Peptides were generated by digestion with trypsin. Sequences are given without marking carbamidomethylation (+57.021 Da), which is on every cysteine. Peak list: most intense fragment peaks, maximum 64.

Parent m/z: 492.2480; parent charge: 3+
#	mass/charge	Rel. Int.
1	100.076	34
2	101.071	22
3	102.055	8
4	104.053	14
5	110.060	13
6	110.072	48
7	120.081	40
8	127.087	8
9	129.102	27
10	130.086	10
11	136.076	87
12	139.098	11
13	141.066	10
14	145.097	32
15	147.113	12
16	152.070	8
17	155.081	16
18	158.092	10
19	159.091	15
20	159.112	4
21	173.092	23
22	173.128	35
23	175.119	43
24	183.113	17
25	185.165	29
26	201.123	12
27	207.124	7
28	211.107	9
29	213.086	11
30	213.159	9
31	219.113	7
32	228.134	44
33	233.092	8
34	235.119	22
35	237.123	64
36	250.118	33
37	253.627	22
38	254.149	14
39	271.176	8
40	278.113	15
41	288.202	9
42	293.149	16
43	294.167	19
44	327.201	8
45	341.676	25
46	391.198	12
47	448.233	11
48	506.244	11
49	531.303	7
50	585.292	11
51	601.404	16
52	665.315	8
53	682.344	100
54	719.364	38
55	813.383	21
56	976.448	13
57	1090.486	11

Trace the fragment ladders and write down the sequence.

The precursor sits at m/z 492.2480 with charge 3+, so the neutral mass is 1473.722 Da.

y series, reading in from the C-terminus, initial value water plus a proton (19.018):
y1 175.119: +156.101 = R
y2 288.202: +113.083 = L/I
y3 448.233: +160.031 = C(+57.02)
y4 585.292: +137.059 = H
y5 682.344: +97.052 = P
y6 813.383: +131.039 = M
y7 976.448: +163.065 = Y
y8 1090.486: +114.038 = N
Interval from the last y ion to the full peptide (MH+): 384.24 = residues not identified by this step

Partial sequence: [384.24]NYMPHCLR. L is written for L/I.

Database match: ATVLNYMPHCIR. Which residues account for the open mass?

384.24 = ATVL (calculated 384.237)
Its calculated mass is 1473.722 Da, and the precursor gives 1473.722.

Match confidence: 0.99
Explained peaks: 682.344: y5 | 136.076: Y immonium | 110.072: H immonium | 228.134: int(LN) | 175.119: y1 | 173.128: int(TV-CO) | 250.118: int(NY-CO) | 145.097: a2 | 185.165: int(VL-CO) | 341.676: y5++ | 173.092: b2 | 235.119: int(PH) | 813.383: y6 | 183.113: int(TV-H2O) | 293.149: y4++ | 155.081: b2-H2O | 278.113: int(NY) | 254.149: b3-H2O | 104.053: M immonium | 976.448: y7 | 201.123: int(TV) | 391.198: int(LNY) | 585.292: y4 | 448.233: y3 | 1090.486: y8 | 158.092: y1-NH3 | 213.159: int(VL) | 288.202: y2 | 327.201: int(VLN) | 271.176: y2-NH3 | 665.315: y5-NH3 | 207.124: int(PH-CO)